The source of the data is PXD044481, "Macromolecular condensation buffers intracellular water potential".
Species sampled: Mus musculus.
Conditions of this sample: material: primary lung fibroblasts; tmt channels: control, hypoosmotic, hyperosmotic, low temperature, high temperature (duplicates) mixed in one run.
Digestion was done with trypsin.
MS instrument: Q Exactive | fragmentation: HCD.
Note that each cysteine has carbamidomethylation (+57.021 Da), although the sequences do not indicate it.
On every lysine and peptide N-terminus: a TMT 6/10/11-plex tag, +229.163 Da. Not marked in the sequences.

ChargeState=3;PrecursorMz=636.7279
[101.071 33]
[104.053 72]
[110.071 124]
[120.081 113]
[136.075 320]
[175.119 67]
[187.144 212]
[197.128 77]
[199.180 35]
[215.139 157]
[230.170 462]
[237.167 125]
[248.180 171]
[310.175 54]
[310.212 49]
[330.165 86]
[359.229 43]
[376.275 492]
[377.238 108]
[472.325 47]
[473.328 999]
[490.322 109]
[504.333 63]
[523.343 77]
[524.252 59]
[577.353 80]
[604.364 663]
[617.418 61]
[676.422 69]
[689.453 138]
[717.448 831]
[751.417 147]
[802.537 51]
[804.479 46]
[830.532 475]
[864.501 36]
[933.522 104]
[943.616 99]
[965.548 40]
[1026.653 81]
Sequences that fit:
  FLNLLLTLDYPK, probability 90%
Mods: only the fixed ones
Calculated mass: 1907.1538 Da
Precursor error: +4.2 ppm
Matched intensity: 82%
Bonds covered: 10 of 11
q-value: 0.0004
Protein match: Procollagen-lysine,2-oxoglutarate 5-dioxygenase 2 (Plod2, Q9R0B9)
Protein's organism: Mus musculus
Fragment ions: [(120.08, "imm(F)"), (136.08, "imm(Y)"), (187.14, "internal LT-CO"), (197.13, "internal LT-H2O"), (215.14, "internal LT"), (230.17, "tag ion"), (237.17, "y2^2"), (330.17, "internal TLD"), (376.28, "y1"), (377.24, "b1"), (473.33, "y2"), (490.32, "b2"), (604.36, "b3"), (689.45, "a4"), (717.45, "b4"), (751.42, "y4"), (802.54, "a5"), (830.53, "b5"), (864.50, "y5"), (943.62, "b6"), (965.55, "y6"), (1026.65, "b7-H2O")]